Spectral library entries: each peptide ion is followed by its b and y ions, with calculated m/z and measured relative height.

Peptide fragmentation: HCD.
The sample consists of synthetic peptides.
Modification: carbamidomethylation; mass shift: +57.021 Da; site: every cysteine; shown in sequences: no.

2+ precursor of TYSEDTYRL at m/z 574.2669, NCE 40
265.1183(15) [b2]
288.2030(6) [y2]
352.1503(2) [b3]
451.2664(8) [y3]
552.3140(43) [y4]
596.2198(1) [b5]
667.3409(29) [y5]
796.3835(18) [y6]
883.4156(100) [y7]
1046.4789(4) [y8]

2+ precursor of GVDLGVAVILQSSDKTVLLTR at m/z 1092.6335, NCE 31
175.1190(12) [y1]
272.1241(27) [b3]
276.1666(8) [y2]
385.2082(12) [b4]
389.2507(8) [y3]
442.2296(31) [b5]
502.3347(12) [y4]
541.2980(23) [b6]
601.4032(8) [y5]
612.3351(42) [b7]
680.8934(8) [y12++]
702.4509(12) [y6]
711.4036(35) [b8]
737.4354(12) [y13++]
786.9696(19) [y14++]
822.4882(35) [y15++]
824.4876(19) [b9]
830.5458(35) [y7]
872.0223(15) [y16++]
900.5331(23) [y17++]
945.5728(8) [y8]
957.0751(19) [y18++]
1014.5886(12) [y19++]
1032.6047(23) [y9]
1119.6368(50) [y10]
1247.6954(62) [y11]
1360.7794(100) [y12]
1473.8635(100) [y13]
1572.9319(46) [y14]
1643.9690(54) [y15]
1743.0375(8) [y16]
1800.0590(12) [y17]

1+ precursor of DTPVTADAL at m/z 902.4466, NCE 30
217.0819(14) [b2]
314.1347(58) [b3]
318.1660(24) [y3]
413.2031(61) [b4]
490.2508(38) [y5]
514.2507(52) [b5]
585.2878(27) [b6]
686.3719(100) [y7]
700.3148(16) [b7]
771.3519(16) [b8]